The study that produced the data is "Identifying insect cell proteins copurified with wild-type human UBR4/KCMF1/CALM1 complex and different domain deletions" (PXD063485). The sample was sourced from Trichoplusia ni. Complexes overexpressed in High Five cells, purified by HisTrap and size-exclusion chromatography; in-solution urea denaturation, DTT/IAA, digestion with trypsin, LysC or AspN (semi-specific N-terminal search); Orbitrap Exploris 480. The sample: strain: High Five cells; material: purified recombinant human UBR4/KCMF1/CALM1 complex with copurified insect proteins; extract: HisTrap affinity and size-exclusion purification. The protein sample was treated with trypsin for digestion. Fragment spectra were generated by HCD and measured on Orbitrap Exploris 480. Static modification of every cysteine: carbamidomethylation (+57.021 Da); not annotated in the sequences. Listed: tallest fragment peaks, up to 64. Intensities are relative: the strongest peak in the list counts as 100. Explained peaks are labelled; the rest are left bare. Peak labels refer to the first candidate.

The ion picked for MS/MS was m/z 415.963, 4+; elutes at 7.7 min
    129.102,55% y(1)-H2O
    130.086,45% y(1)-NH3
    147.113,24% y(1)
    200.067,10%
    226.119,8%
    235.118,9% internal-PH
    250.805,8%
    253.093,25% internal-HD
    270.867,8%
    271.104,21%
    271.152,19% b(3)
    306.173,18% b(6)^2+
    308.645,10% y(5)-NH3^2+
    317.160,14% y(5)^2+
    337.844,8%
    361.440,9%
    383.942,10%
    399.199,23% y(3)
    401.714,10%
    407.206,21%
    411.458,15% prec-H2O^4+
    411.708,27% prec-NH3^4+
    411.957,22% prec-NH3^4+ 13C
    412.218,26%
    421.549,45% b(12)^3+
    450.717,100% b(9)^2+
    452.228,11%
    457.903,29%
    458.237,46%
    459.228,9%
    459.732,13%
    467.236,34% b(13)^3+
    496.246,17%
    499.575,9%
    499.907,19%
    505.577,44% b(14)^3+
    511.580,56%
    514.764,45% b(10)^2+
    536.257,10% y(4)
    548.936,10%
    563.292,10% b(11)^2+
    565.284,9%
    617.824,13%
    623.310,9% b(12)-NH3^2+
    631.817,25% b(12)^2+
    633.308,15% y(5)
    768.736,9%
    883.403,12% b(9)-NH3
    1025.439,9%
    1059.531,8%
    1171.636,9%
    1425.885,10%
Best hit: GGRPSRSSDKPHHDK
Probability: 99%
Other candidates: n/a
Mods: none | Chemical formula: C67H109N27O23 | Calculated monoisotopic mass: 1659.8190 Da | Bond coverage: 8 of 14 | Protein: Uncharacterized protein LOC113495061 isoform X1 (LOC113495061, A0A7E5VME9) | Order not fixed by the main ion series: G1-R3, P4-R6, S7-D9